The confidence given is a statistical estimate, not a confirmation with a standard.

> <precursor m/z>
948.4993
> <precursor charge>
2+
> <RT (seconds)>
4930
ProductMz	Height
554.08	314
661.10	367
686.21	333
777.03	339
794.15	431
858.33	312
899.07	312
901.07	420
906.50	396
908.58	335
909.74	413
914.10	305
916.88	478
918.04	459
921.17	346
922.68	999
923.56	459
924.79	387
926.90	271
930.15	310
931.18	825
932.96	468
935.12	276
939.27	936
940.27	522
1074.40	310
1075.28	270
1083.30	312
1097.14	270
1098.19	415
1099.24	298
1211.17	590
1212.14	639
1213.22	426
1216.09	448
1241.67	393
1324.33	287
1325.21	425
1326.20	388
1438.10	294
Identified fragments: 661.10 = y5, 1097.14 = y9, 1211.17 = y10, 1324.33 = y11, 554.08 = b5-H2O
Peptide call: TPLFLLNSAYDSWQIK
How sure: 0.90
PTMs: none; Molecular formula: C90H134N20O25; Calculated monoisotopic mass: 1894.9829 Da; Matched intensity: 11%; Backbone bonds with an ion: 4 of 15

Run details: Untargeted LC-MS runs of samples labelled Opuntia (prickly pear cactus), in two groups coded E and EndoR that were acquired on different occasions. Proteolysis was carried out with trypsin. Precursors were fragmented using CID. Fragment m/z values are accurate only to about 0.5.